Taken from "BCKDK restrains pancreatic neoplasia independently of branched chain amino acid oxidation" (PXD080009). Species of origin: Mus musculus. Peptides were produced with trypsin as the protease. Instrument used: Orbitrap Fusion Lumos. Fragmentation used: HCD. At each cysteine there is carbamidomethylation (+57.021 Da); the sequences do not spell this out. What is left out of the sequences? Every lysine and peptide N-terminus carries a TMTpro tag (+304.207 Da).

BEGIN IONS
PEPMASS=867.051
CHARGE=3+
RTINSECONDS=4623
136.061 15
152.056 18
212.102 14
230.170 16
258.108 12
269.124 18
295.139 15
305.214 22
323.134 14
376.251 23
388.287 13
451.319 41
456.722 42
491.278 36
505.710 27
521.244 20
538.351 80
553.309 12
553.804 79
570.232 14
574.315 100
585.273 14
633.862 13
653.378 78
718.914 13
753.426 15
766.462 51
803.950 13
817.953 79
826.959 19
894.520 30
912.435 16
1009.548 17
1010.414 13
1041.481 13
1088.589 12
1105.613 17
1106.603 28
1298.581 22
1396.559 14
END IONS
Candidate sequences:
* ADT(+79.97)PS(+79.97)GDEQEPNGALDSK, 99%
Intensity explained: 52% | Protein: SRSF protein kinase 1 (Srpk1, O70551) | Order not fixed by the main ion series: T3-E10, P11-N12, G13-A14
Assignments: 451.319: y1; 538.351: y2; 653.378: y3; 766.462: y4; 894.520: y6; 1105.613: y8; 553.309: y8++; 376.251: b1; 491.278: b2; 1088.589: y8-NH3; 574.315: b3-H3PO4; 1010.414: b7-H3PO4; 1396.559: b10-H3PO4; 212.102: internal PN; 258.108: internal EQ; 269.124: internal PNG; 305.214: cleaved tag